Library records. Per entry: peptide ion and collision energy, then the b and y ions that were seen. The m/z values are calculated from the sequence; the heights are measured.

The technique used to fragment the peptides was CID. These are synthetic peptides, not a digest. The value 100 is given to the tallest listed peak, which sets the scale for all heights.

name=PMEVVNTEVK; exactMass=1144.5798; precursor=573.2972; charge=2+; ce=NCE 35
               m/z relative abundance         Annotation
========================================================
            229.10                 16                 b2
            246.18                  2                 y2
            345.20                  2               y6^2
            358.14                 12                 b3
            375.22                  4                 y3
            394.73                100               y7^2
            457.21                  3                 b4
            459.25                 25               y8^2
            476.27                  5                 y4
            524.77                  5               y9^2
            556.28                 29                 b5
            590.31                  2                 y5
            670.32                  4                 b6
            689.38                  1                 y6
            771.37                 29                 b7
            788.45                  6                 y7
            900.41                 17                 b8
            917.49                  7                 y8
            999.48                 12                 b9
           1048.53                  1                 y9

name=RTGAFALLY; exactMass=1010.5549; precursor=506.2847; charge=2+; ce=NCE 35
               m/z relative abundance         Annotation
========================================================
            182.08                100                 y1
            258.16                  1                 b2
            267.15                  1               b5^2
            295.17                 78                 y2
            302.66                  2               b6^2
            315.18                  1                 b3
            386.21                  3                 b4
            408.25                 11                 y3
            479.29                  7                 y4
            533.28                  5                 b5
            604.32                 13                 b6
            626.35                  1                 y5
            697.39                  1                 y6
            717.40                 90                 b7
            754.41                  1                 y7
            830.49                 60                 b8

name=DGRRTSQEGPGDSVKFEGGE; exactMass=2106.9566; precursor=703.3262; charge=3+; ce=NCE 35
               m/z relative abundance         Annotation
========================================================
            205.08                  1                 y2
            243.13                  1               b4^2
            262.10                  3                 y3
            329.16                  1                 b3
            337.17                  1               b6^2
            383.19                  1               y7^2
            391.15                  4                 y4
            401.20                  4               b7^2
            465.72                 23               b8^2
            484.22                  1               y9^2
            485.26                  2                 b4
            494.23                  4               b9^2
            538.21                 10                 y5
            542.76                  3              b10^2
            561.26                 11              y11^2
            571.27                 16              b11^2
            586.31                  3                 b5
            589.77                  3              y12^2
            628.78                100              b12^2
            654.29                 13              y13^2
            666.31                 15                 y6
            672.30                 22              b13^2
            673.34                  9                 b6
            718.32                  1              y14^2
            721.83                 52              b14^2
            765.38                  4                 y7
            785.88                 56              b15^2
            801.40                  3                 b7
            812.36                  2              y16^2
            852.41                 29                 y8
            859.42                  9              b16^2
            890.41                  2              y17^2
            923.94                  9              b17^2
            930.44                  3                 b8
            952.45                  4              b18^2
            967.44                  2                 y9
            968.46                  2              y18^2
            980.96                  2              b19^2
            987.46                  1                 b9
           1024.46                  2                y10
           1084.51                  1                b10
           1121.51                  2                y11
           1141.53                  1                b11
           1178.53                  8                y12
           1256.56                  1                b12
           1307.57                  1                y13
           1442.66                  1                b14
           1522.67                  1                y15
           1623.71                  1                y16